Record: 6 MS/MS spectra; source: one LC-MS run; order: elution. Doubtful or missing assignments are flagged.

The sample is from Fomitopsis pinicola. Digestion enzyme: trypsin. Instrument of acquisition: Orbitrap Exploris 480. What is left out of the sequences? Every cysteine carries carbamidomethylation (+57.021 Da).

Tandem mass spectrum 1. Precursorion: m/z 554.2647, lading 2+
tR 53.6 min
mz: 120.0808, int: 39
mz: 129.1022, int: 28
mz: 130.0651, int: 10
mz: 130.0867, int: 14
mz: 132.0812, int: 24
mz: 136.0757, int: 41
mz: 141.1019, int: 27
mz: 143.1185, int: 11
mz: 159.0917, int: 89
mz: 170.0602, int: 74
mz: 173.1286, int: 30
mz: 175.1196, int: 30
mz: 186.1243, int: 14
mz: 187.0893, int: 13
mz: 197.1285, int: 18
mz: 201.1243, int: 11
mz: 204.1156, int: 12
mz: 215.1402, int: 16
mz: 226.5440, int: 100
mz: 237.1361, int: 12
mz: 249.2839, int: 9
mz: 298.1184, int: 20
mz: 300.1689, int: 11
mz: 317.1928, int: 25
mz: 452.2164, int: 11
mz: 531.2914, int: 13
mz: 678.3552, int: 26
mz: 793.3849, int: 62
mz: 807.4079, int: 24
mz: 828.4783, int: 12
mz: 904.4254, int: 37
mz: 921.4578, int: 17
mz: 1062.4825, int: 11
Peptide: WQDFVDAAR
Posterior probability: 99%
Other possibilities: nothing close
Ions assigned:
mz: 120.0808, int: 39 "immonium F"
mz: 129.1022, int: 28 "unassigned"
mz: 130.0651, int: 10 "unassigned"
mz: 130.0867, int: 14 "unassigned"
mz: 132.0812, int: 24 "unassigned"
mz: 136.0757, int: 41 "unassigned"
mz: 141.1019, int: 27 "unassigned"
mz: 143.1185, int: 11 "unassigned"
mz: 159.0917, int: 89 "immonium W"
mz: 170.0602, int: 74 "unassigned"
mz: 173.1286, int: 30 "unassigned"
mz: 175.1196, int: 30 "y1"
mz: 186.1243, int: 14 "unassigned"
mz: 187.0893, int: 13 "unassigned"
mz: 197.1285, int: 18 "unassigned"
mz: 201.1243, int: 11 "unassigned"
mz: 204.1156, int: 12 "unassigned"
mz: 215.1402, int: 16 "unassigned"
mz: 226.5440, int: 100 "unassigned"
mz: 237.1361, int: 12 "unassigned"
mz: 249.2839, int: 9 "unassigned"
mz: 298.1184, int: 20 "b2-NH3"
mz: 300.1689, int: 11 "y3-NH3"
mz: 317.1928, int: 25 "y3"
mz: 452.2164, int: 11 "y8-H2O(2+)"
mz: 531.2914, int: 13 "y5"
mz: 678.3552, int: 26 "y6"
mz: 793.3849, int: 62 "y7"
mz: 807.4079, int: 24 "unassigned"
mz: 828.4783, int: 12 "unassigned"
mz: 904.4254, int: 37 "y8-NH3"
mz: 921.4578, int: 17 "y8"
mz: 1062.4825, int: 11 "unassigned"

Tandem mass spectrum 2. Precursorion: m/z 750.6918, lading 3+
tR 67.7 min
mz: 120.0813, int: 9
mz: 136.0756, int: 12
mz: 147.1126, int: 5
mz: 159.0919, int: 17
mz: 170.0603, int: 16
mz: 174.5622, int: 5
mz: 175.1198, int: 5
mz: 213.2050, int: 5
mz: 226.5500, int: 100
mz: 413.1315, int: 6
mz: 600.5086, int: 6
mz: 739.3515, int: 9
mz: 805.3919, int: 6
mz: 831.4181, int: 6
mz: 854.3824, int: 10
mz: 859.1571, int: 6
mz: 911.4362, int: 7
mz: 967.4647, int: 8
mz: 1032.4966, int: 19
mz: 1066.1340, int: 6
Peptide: WPESRPTDQSVLDAAQYMR
Posterior probability: 90%
Other possibilities: nothing close
Ions assigned:
mz: 120.0813, int: 9 "unassigned"
mz: 136.0756, int: 12 "immonium Y"
mz: 147.1126, int: 5 "unassigned"
mz: 159.0919, int: 17 "immonium W"
mz: 170.0603, int: 16 "unassigned"
mz: 174.5622, int: 5 "unassigned"
mz: 175.1198, int: 5 "y1"
mz: 213.2050, int: 5 "unassigned"
mz: 226.5500, int: 100 "unassigned"
mz: 413.1315, int: 6 "unassigned"
mz: 600.5086, int: 6 "unassigned"
mz: 739.3515, int: 9 "y6"
mz: 805.3919, int: 6 "unassigned"
mz: 831.4181, int: 6 "unassigned"
mz: 854.3824, int: 10 "y7"
mz: 859.1571, int: 6 "unassigned"
mz: 911.4362, int: 7 "unassigned"
mz: 967.4647, int: 8 "y8"
mz: 1032.4966, int: 19 "y18(2+)"
mz: 1066.1340, int: 6 "unassigned"

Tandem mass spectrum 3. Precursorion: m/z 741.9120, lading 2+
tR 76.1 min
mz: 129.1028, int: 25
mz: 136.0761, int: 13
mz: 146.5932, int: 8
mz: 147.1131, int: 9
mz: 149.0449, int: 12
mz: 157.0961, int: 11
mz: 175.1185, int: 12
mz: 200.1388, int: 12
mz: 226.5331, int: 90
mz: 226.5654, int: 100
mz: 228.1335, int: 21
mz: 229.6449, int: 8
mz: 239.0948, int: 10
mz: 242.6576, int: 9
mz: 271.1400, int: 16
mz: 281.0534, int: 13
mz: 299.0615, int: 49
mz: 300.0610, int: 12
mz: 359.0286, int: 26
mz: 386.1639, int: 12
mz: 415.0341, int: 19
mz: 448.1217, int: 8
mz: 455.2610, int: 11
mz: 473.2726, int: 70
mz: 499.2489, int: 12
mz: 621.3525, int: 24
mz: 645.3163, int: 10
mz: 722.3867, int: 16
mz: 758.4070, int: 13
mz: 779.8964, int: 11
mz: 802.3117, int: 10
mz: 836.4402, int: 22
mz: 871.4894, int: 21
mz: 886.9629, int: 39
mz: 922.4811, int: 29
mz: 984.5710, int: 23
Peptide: GDINVLLLGDPGTAK
Posterior probability: 90%
Other possibilities: nothing close
Ions assigned:
mz: 129.1028, int: 25 "y1-H2O"
mz: 136.0761, int: 13 "unassigned"
mz: 146.5932, int: 8 "unassigned"
mz: 147.1131, int: 9 "y1"
mz: 149.0449, int: 12 "unassigned"
mz: 157.0961, int: 11 "unassigned"
mz: 175.1185, int: 12 "unassigned"
mz: 200.1388, int: 12 "y2-H2O"
mz: 226.5331, int: 90 "unassigned"
mz: 226.5654, int: 100 "unassigned"
mz: 228.1335, int: 21 "unassigned"
mz: 229.6449, int: 8 "unassigned"
mz: 239.0948, int: 10 "unassigned"
mz: 242.6576, int: 9 "unassigned"
mz: 271.1400, int: 16 "unassigned"
mz: 281.0534, int: 13 "unassigned"
mz: 299.0615, int: 49 "unassigned"
mz: 300.0610, int: 12 "unassigned"
mz: 359.0286, int: 26 "unassigned"
mz: 386.1639, int: 12 "unassigned"
mz: 415.0341, int: 19 "unassigned"
mz: 448.1217, int: 8 "unassigned"
mz: 455.2610, int: 11 "y5-H2O"
mz: 473.2726, int: 70 "y5"
mz: 499.2489, int: 12 "b5"
mz: 621.3525, int: 24 "unassigned"
mz: 645.3163, int: 10 "y7"
mz: 722.3867, int: 16 "unassigned"
mz: 758.4070, int: 13 "y8"
mz: 779.8964, int: 11 "unassigned"
mz: 802.3117, int: 10 "unassigned"
mz: 836.4402, int: 22 "unassigned"
mz: 871.4894, int: 21 "y9"
mz: 886.9629, int: 39 "unassigned"
mz: 922.4811, int: 29 "unassigned"
mz: 984.5710, int: 23 "y10"

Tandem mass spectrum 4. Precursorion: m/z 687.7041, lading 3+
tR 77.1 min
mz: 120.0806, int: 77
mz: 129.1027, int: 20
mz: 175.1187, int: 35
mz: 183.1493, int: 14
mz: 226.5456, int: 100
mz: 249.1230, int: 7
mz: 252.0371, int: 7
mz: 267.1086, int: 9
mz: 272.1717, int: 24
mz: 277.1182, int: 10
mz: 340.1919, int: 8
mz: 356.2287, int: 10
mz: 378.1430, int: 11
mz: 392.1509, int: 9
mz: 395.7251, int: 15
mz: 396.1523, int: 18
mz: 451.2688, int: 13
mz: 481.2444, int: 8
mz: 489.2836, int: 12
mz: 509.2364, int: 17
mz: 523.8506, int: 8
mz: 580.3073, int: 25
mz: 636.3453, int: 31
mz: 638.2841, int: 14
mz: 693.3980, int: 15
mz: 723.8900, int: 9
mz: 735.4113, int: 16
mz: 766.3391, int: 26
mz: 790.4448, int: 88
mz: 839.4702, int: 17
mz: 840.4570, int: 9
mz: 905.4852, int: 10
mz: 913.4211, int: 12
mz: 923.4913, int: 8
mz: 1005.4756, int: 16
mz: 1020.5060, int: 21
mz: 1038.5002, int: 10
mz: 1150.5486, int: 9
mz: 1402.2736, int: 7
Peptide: KAGVPGLSELADSTVFSQVR
Posterior probability: 90%
Other possibilities: nothing close
Ions assigned:
mz: 120.0806, int: 77 "b3-H2O(2+)"
mz: 129.1027, int: 20 "unassigned"
mz: 175.1187, int: 35 "y1"
mz: 183.1493, int: 14 "unassigned"
mz: 226.5456, int: 100 "unassigned"
mz: 249.1230, int: 7 "unassigned"
mz: 252.0371, int: 7 "unassigned"
mz: 267.1086, int: 9 "unassigned"
mz: 272.1717, int: 24 "unassigned"
mz: 277.1182, int: 10 "unassigned"
mz: 340.1919, int: 8 "unassigned"
mz: 356.2287, int: 10 "b4"
mz: 378.1430, int: 11 "unassigned"
mz: 392.1509, int: 9 "unassigned"
mz: 395.7251, int: 15 "unassigned"
mz: 396.1523, int: 18 "unassigned"
mz: 451.2688, int: 13 "unassigned"
mz: 481.2444, int: 8 "unassigned"
mz: 489.2836, int: 12 "y4"
mz: 509.2364, int: 17 "unassigned"
mz: 523.8506, int: 8 "unassigned"
mz: 580.3073, int: 25 "unassigned"
mz: 636.3453, int: 31 "y5"
mz: 638.2841, int: 14 "unassigned"
mz: 693.3980, int: 15 "b8-NH3"
mz: 723.8900, int: 9 "unassigned"
mz: 735.4113, int: 16 "y6"
mz: 766.3391, int: 26 "unassigned"
mz: 790.4448, int: 88 "unassigned"
mz: 839.4702, int: 17 "b9"
mz: 840.4570, int: 9 "unassigned"
mz: 905.4852, int: 10 "y8-H2O"
mz: 913.4211, int: 12 "unassigned"
mz: 923.4913, int: 8 "y8"
mz: 1005.4756, int: 16 "unassigned"
mz: 1020.5060, int: 21 "y9-H2O"
mz: 1038.5002, int: 10 "unassigned"
mz: 1150.5486, int: 9 "unassigned"
mz: 1402.2736, int: 7 "unassigned"
Apparently also in the isolation window: EHEIEQFEDDPLEYIR, charge 3, m/z 687.99; its peaks: b2 267.11, b3 396.15, y3 451.27, b4 509.24, y4 580.31, b6 766.34, y6 790.44

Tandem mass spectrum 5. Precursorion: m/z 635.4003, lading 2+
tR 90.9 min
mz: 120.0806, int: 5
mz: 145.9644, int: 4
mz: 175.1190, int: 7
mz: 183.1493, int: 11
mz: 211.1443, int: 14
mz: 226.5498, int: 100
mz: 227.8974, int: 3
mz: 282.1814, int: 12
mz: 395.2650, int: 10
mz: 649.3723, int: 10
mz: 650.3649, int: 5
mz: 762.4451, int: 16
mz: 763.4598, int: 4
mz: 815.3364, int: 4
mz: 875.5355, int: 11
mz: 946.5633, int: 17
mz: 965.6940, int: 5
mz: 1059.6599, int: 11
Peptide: IPLALILTPYR
Posterior probability: 50%
Other possibilities: LPLALILTPYR (prob. 50%)
These differ only by I and L, which have the same mass.
Ions assigned under the best match:
mz: 120.0806, int: 5 "unassigned"
mz: 145.9644, int: 4 "unassigned"
mz: 175.1190, int: 7 "y1"
mz: 183.1493, int: 11 "a2"
mz: 211.1443, int: 14 "b2"
mz: 226.5498, int: 100 "unassigned"
mz: 227.8974, int: 3 "unassigned"
mz: 282.1814, int: 12 "int. PLA"
mz: 395.2650, int: 10 "b4"
mz: 649.3723, int: 10 "y5"
mz: 650.3649, int: 5 "unassigned"
mz: 762.4451, int: 16 "y6"
mz: 763.4598, int: 4 "unassigned"
mz: 815.3364, int: 4 "unassigned"
mz: 875.5355, int: 11 "y7"
mz: 946.5633, int: 17 "y8"
mz: 965.6940, int: 5 "unassigned"
mz: 1059.6599, int: 11 "y9"

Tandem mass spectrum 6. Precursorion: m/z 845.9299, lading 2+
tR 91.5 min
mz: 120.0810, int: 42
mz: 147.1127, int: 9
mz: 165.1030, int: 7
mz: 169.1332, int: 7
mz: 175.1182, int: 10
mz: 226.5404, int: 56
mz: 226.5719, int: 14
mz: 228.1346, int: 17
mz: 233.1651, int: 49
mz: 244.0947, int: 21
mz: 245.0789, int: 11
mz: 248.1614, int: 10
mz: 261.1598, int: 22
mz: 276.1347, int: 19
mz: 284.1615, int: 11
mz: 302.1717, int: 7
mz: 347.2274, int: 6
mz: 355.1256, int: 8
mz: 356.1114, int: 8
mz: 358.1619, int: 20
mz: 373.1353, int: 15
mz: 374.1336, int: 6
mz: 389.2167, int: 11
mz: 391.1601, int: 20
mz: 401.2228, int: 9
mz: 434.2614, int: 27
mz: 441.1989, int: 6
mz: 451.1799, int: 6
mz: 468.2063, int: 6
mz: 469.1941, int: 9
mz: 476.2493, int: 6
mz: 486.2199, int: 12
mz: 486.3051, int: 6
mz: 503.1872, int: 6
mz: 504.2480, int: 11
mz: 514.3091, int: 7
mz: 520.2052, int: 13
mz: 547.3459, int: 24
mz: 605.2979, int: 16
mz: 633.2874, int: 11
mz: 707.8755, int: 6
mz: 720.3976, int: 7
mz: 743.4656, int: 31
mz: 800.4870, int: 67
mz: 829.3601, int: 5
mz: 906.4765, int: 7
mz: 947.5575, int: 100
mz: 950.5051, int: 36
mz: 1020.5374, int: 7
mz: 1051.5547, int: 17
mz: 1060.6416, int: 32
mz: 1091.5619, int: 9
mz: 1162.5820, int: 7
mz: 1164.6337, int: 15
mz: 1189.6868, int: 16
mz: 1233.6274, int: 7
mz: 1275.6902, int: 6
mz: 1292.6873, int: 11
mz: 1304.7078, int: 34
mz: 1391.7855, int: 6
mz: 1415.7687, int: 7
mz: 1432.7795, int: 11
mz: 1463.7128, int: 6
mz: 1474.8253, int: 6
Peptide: VQETAAANWFADVLR
Posterior probability: 90%
Other possibilities: nothing close
Ions assigned:
mz: 120.0810, int: 42 "immonium F"
mz: 147.1127, int: 9 "unassigned"
mz: 165.1030, int: 7 "unassigned"
mz: 169.1332, int: 7 "unassigned"
mz: 175.1182, int: 10 "y1"
mz: 226.5404, int: 56 "unassigned"
mz: 226.5719, int: 14 "unassigned"
mz: 228.1346, int: 17 "b2"
mz: 233.1651, int: 49 "unassigned"
mz: 244.0947, int: 21 "unassigned"
mz: 245.0789, int: 11 "unassigned"
mz: 248.1614, int: 10 "unassigned"
mz: 261.1598, int: 22 "unassigned"
mz: 276.1347, int: 19 "unassigned"
mz: 284.1615, int: 11 "unassigned"
mz: 302.1717, int: 7 "unassigned"
mz: 347.2274, int: 6 "unassigned"
mz: 355.1256, int: 8 "unassigned"
mz: 356.1114, int: 8 "unassigned"
mz: 358.1619, int: 20 "unassigned"
mz: 373.1353, int: 15 "unassigned"
mz: 374.1336, int: 6 "unassigned"
mz: 389.2167, int: 11 "unassigned"
mz: 391.1601, int: 20 "unassigned"
mz: 401.2228, int: 9 "unassigned"
mz: 434.2614, int: 27 "unassigned"
mz: 441.1989, int: 6 "b4-NH3"
mz: 451.1799, int: 6 "unassigned"
mz: 468.2063, int: 6 "unassigned"
mz: 469.1941, int: 9 "unassigned"
mz: 476.2493, int: 6 "unassigned"
mz: 486.2199, int: 12 "unassigned"
mz: 486.3051, int: 6 "unassigned"
mz: 503.1872, int: 6 "unassigned"
mz: 504.2480, int: 11 "unassigned"
mz: 514.3091, int: 7 "unassigned"
mz: 520.2052, int: 13 "unassigned"
mz: 547.3459, int: 24 "unassigned"
mz: 605.2979, int: 16 "unassigned"
mz: 633.2874, int: 11 "unassigned"
mz: 707.8755, int: 6 "unassigned"
mz: 720.3976, int: 7 "y6"
mz: 743.4656, int: 31 "unassigned"
mz: 800.4870, int: 67 "unassigned"
mz: 829.3601, int: 5 "unassigned"
mz: 906.4765, int: 7 "y7"
mz: 947.5575, int: 100 "unassigned"
mz: 950.5051, int: 36 "unassigned"
mz: 1020.5374, int: 7 "y8"
mz: 1051.5547, int: 17 "unassigned"
mz: 1060.6416, int: 32 "unassigned"
mz: 1091.5619, int: 9 "y9"
mz: 1162.5820, int: 7 "y10"
mz: 1164.6337, int: 15 "unassigned"
mz: 1189.6868, int: 16 "unassigned"
mz: 1233.6274, int: 7 "y11"
mz: 1275.6902, int: 6 "unassigned"
mz: 1292.6873, int: 11 "unassigned"
mz: 1304.7078, int: 34 "unassigned"
mz: 1391.7855, int: 6 "unassigned"
mz: 1415.7687, int: 7 "unassigned"
mz: 1432.7795, int: 11 "unassigned"
mz: 1463.7128, int: 6 "y13"
mz: 1474.8253, int: 6 "unassigned"